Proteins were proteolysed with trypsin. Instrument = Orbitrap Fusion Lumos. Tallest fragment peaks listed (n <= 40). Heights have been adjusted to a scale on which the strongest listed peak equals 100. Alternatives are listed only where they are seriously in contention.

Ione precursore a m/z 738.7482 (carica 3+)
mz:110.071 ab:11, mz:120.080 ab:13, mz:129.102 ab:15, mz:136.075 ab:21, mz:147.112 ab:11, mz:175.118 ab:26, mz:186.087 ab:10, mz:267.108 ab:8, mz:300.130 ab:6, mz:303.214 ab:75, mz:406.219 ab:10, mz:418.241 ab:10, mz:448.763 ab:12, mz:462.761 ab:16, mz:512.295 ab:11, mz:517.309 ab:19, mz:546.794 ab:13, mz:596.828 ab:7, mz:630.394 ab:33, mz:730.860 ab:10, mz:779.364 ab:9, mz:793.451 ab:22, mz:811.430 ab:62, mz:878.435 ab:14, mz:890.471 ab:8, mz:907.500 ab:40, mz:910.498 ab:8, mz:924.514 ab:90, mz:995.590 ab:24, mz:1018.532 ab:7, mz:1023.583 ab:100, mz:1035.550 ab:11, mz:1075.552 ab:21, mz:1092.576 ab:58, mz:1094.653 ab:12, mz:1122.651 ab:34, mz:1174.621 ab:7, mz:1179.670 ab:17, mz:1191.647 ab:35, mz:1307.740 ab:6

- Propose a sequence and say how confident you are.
  ISIRPEDLVVGQNYIVDKR (prob. 0.99)

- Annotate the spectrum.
  136.075: Imm-Y, 175.118: y1, 186.087: int(GQ), 300.130: int(GQN), 303.214: y2, 406.219: b7++, 418.241: y3, 462.761: b8++, 512.295: b9++, 517.309: y4, 546.794: y9++, 630.394: y5, 793.451: y6, 811.430: b7, 890.471: y7-NH3, 907.500: y7, 924.514: b8, 995.590: a9, 1018.532: y8-NH3, 1023.583: b9, 1035.550: y8, 1075.552: y9-NH3, 1092.576: y9, 1094.653: a10, 1122.651: b10, 1174.621: y10-NH3, 1179.670: b11, 1191.647: y10, 1307.740: b12